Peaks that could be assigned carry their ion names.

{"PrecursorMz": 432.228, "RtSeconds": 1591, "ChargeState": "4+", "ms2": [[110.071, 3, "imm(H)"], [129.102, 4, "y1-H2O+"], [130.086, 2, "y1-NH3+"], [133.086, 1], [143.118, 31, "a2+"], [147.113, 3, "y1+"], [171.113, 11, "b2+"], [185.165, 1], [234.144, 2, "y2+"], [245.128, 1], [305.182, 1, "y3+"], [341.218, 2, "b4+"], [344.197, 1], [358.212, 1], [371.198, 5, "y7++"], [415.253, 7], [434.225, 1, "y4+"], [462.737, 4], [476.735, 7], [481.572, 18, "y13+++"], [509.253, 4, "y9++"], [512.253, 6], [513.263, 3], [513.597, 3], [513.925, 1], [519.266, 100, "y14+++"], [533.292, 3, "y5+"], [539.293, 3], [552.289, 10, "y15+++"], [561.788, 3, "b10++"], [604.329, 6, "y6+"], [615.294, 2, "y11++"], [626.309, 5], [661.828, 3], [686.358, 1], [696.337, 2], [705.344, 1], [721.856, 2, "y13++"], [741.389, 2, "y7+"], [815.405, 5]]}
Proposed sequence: AVIGRPDFEHAVEASK (0.99)
PTMs: none
Chemical formula: C76H120N22O24
Theoretical neutral mass: 1724.8846 Da
Share of listed intensity explained: 79%
Cleavages seen: 13 of 15
Protein's organism: Homo sapiens
Observed mass: 1724.883 Da
Order taken from the database: P6-D7, F8-E9

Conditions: Source species: Homo sapiens. Sample conditions: clinical group: histologically normal; time: adult; material: heart; extract: basic reversed-phase peptide fractionation; method: basic reversed-phase fractionation, LTQ Orbitrap Velos; fraction: 01. These are HCD spectra.